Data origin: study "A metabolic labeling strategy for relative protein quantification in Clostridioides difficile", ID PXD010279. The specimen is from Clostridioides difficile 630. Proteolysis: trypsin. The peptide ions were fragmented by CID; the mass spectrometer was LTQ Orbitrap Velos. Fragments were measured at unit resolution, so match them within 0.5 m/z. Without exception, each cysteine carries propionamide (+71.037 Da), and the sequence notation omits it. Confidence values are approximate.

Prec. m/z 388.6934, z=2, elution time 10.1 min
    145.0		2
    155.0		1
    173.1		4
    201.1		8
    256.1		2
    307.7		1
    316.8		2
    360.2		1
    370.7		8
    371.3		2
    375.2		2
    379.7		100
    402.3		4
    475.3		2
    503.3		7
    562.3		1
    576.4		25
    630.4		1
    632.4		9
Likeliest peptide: GSETPTGK
How sure: 99%
PTMs: none; Elemental formula: C31H53N9O14; Error: +1.4 ppm; Matched intensity: 69%; Cleavages seen: 4 of 7; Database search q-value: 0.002; Protein: Cell wall protein cwp22 (cwp22, Q183E7); Protein's organism: Clostridioides difficile; Neutral mass: 775.372 Da
Ion assignments:
145.0	b2
256.1	b3-H2O
375.2	b4
379.7	precursor-H2O++
402.3	y4
503.3	y5
630.4	b7
632.4	y6